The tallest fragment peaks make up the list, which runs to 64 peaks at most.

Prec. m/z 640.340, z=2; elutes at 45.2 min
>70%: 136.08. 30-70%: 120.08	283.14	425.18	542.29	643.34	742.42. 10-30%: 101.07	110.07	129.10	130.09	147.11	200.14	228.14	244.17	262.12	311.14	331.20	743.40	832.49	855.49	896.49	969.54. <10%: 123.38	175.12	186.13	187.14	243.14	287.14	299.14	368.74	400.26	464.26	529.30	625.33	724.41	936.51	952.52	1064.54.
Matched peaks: imm F at 120.08 | y1-18 at 129.10 | y1-17 at 130.09 | imm Y at 136.08 | y1 at 147.11 | internal NL-28 at 200.14 | internal NL at 228.14 | y2 at 244.17 | internal FN at 262.12 | a2 at 283.14 | internal PNS at 299.14 | b2 at 311.14 | y3 at 331.20 | b3 at 425.18 | y5 at 542.29 | y6-18 at 625.33 | y6 at 643.34 | y7-18 at 724.41 | y7 at 742.42 | y8 at 855.49 | y9-17 at 952.52 | y9 at 969.54
Peptide: YFNLVTPNSPK (99%)
Calculated mass: 1278.6608 Da
Share of listed intensity explained: 78%
Bonds covered: 8 of 10
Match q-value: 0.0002
Organism: Saccharomyces cerevisiae
Observed mass: 1278.665 Da
Order taken from the database: Y1-F2, P7-N8

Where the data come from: Origin (species): Saccharomyces cerevisiae. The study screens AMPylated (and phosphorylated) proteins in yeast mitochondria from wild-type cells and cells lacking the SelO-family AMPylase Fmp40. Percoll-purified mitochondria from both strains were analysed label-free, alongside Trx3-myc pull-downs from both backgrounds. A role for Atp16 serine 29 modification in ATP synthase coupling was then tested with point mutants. Sample details: material: mitochondria; genotype: wild type; method: Orbitrap Exploris 480, DDA positive mode. The protease used was trypsin. The spectra were recorded with HCD fragmentation.